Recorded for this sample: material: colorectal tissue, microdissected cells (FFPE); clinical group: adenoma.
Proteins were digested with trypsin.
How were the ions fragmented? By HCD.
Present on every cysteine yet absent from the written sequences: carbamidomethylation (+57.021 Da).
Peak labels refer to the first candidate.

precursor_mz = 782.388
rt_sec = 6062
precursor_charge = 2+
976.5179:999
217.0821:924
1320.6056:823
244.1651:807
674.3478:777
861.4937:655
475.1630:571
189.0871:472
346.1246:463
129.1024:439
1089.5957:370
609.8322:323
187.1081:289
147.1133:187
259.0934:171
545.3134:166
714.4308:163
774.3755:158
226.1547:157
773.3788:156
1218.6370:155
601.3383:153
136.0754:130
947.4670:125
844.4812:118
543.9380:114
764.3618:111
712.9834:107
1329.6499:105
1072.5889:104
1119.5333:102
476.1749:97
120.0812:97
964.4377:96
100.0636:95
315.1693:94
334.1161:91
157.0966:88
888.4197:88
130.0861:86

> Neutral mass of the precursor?
It comes to 1562.761 Da, via (m/z − 1.00728) × 2.

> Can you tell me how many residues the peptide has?
A total of 13 residues.

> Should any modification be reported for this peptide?
Modifications to report: none.

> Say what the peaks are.
120.0812 F immonium, 129.1024 y1-18, 130.0861 y1-17, 147.1133 y1, 189.0871 a2, 217.0821 b2, 226.1547 y2-18, 244.1651 y2, 259.0934 internal EE, 346.1246 b3, 475.1630 b4, 545.3134 y9^2, 601.3383 y5, 609.8322 y10^2, 674.3478 y11^2, 714.4308 y6, 773.3788 p-18^2, 844.4812 y7-17, 861.4937 y7, 976.5179 y8, 1072.5889 y9-17, 1089.5957 y9, 1119.5333 b9, 1218.6370 y10, 1320.6056 b11

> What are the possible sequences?
SEEEIDFLRSNPK [secure, 99%]

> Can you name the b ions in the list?
b2, b3, b4, b9 and b11.

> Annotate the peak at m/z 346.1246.
That peak, m/z 346.1246, is b3: the first 3 residues (SEE), charge 1+.

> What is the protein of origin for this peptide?
Eukaryotic translation initiation factor 3 subunit L (EIF3L, Q9Y262), residues 208 to 220.